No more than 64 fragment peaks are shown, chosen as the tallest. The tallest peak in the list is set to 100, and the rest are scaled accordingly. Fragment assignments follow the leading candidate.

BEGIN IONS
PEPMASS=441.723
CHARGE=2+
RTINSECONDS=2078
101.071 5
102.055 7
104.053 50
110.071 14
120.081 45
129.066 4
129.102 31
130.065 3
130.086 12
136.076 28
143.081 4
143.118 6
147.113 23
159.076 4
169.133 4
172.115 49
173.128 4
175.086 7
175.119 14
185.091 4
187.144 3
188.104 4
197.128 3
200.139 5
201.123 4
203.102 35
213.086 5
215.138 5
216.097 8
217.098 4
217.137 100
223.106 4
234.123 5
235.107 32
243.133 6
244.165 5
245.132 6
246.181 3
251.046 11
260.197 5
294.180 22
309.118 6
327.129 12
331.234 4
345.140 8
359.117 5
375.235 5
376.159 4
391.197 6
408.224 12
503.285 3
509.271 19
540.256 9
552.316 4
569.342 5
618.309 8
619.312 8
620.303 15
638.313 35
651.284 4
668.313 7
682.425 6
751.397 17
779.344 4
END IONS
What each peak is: y1 +K (147.113), y2 +F (294.180), y3 +N (408.224), y4 +T (509.271), y5 +E (638.313), y6 +I (751.397), b2 +MI (245.132), y1-H2O (129.102), y1-NH3 (130.086), y3-NH3 (391.197), y5-H2O (620.303), a2 (217.137), internal-TN-CO (188.104), internal-IE-CO (215.138), internal-TN (216.097), internal-IE (243.133), internal-ETN-H2O (327.129), internal-ETN (345.140), immonium E (102.055), immonium M (104.053), immonium F (120.081)
Call: MIETNFK
Conf.: 99%
Molecular formula: C39H63N9O12S; Explained intensity: 56%; Cleavages seen: 6 of 6; Taxon: Drosophila melanogaster; Neutral mass: 881.431 Da

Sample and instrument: Organism: Drosophila melanogaster. Protease: trypsin. The measurements used Q Exactive as the mass spectrometer and HCD for fragmentation.